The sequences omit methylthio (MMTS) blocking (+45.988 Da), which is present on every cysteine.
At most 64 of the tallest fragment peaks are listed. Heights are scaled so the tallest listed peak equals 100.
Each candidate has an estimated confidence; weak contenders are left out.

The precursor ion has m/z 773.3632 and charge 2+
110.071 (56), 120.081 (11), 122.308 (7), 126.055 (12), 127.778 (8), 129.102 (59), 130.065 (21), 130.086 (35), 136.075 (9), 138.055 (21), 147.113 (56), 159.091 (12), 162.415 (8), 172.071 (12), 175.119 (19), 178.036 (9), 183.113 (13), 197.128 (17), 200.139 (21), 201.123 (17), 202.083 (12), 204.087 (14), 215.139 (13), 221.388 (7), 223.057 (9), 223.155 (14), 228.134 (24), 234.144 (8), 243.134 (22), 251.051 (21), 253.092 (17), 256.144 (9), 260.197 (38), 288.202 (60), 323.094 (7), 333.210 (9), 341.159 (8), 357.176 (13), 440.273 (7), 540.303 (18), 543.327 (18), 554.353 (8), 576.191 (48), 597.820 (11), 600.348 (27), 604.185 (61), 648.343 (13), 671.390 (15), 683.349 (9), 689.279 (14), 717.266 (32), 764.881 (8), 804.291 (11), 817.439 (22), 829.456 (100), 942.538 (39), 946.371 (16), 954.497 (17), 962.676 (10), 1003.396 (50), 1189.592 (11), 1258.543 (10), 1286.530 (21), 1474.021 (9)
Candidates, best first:
- CTTDHISAAGPWLK (confidence 0.99)
Modified residues: only the fixed ones; Formula: C67H104N18O20S2; Backbone bonds with an ion: 11 of 13; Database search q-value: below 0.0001; Stretches of unproven order: C1-T2, P11-W12
Labelled peaks:
mz,ion
110.071,imm(H)
129.102,y1-18
130.086,y1-17
147.113,y1
159.091,imm(W)
183.113,int(IS-18)
201.123,int(IS)
223.057,a2
251.051,b2
253.092,int(DH)
260.197,y2
341.159,int(GPW)
540.303,y10^2
543.327,y4
576.191,a5
597.820,y11^2
600.348,y5
604.185,b5
648.343,y12^2
671.390,y6
717.266,b6
804.291,b7
829.456,y8
942.538,y9
946.371,b9
1003.396,b10
1286.530,b12

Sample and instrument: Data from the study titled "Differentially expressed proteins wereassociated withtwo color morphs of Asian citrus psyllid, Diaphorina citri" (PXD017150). Sample organism: Diaphorina citri. The digesting enzyme was trypsin. Spectra were acquired on Q Exactive.